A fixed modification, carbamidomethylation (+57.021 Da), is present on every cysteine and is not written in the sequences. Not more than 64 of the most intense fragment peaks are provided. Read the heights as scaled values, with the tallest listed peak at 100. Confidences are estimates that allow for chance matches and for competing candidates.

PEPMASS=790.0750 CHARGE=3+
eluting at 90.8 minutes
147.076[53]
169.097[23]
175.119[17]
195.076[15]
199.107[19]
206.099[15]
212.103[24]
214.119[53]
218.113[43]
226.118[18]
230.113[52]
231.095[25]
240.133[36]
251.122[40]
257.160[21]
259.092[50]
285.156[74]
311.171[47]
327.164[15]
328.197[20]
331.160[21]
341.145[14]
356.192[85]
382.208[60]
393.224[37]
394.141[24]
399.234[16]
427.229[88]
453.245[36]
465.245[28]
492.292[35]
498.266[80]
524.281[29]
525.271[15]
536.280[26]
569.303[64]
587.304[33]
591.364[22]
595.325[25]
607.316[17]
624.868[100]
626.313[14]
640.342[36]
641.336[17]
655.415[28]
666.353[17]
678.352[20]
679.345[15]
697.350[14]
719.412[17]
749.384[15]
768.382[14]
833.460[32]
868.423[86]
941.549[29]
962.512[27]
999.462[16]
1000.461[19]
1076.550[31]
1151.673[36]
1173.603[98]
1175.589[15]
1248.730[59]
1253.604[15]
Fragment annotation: y1 +Q at 147.076; y2 +A at 218.113; y13 at 1175.589; b3 +AAA at 214.119; b4 +A at 285.156; b5 +A at 356.192; b6 +A at 427.229; b7 +A at 498.266; b8 +A at 569.303; b9 +A at 640.342; a4 at 257.160; a5 at 328.197; a6 at 399.234; internal AAP at 240.133; internal AAAP at 311.171; internal PAAAA at 382.208
Match: AAAAAAAAAPAAAATAPTTAATTAATAAQ
Confidence: probable
Elemental formula: C99H166N30O37; Calculated mass: 2367.2030 Da; Error: +0.1 ppm; Intensity explained: 36%; Cleavages seen: 10 of 28; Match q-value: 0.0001; From protein: Signal recognition particle 14 kDa protein (SRP14, P37108); Position in protein: 108-136; Species: Homo sapiens; Observed mass: 2367.203 Da; Order not fixed by the main ion series: P10-A16, P17-A27

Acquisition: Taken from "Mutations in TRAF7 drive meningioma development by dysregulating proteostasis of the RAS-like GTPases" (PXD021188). organism=Homo sapiens. Experimental condition: material: primary meningeal cells; extract: tryptic digest, total proteome. Peptides were generated by digestion with trypsin. The spectra were recorded on Q Exactive HF.